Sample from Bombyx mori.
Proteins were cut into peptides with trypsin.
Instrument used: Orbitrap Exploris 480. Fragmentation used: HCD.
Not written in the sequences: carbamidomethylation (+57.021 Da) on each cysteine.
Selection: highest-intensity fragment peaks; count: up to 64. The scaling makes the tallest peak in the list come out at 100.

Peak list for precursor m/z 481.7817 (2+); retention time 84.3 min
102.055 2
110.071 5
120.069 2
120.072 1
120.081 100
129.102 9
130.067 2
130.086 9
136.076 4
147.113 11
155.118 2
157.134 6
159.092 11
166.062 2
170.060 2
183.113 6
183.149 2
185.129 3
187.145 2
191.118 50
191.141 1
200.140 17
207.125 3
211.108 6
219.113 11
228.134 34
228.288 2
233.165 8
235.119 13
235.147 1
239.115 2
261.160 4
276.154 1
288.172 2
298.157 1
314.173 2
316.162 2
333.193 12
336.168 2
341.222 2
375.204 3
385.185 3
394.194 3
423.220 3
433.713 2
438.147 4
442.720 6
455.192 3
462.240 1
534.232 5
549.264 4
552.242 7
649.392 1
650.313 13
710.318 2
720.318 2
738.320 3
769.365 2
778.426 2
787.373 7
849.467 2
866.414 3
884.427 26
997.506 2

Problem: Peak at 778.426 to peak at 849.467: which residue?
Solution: Delta = 71.041; match: alanine (A) (residue mass 71.037).

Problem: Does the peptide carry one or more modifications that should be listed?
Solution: No modifications to list.

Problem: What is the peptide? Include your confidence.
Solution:
  LAELIFEK - 0.99

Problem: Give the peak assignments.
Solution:
120.081 immonium F
147.113 y1
129.102 y1-H2O
130.086 y1-NH3
157.134 a2
185.129 b2
423.220 y3
849.467 y7
102.055 immonium E
314.173 b3
778.426 y6
276.154 y2
649.392 y5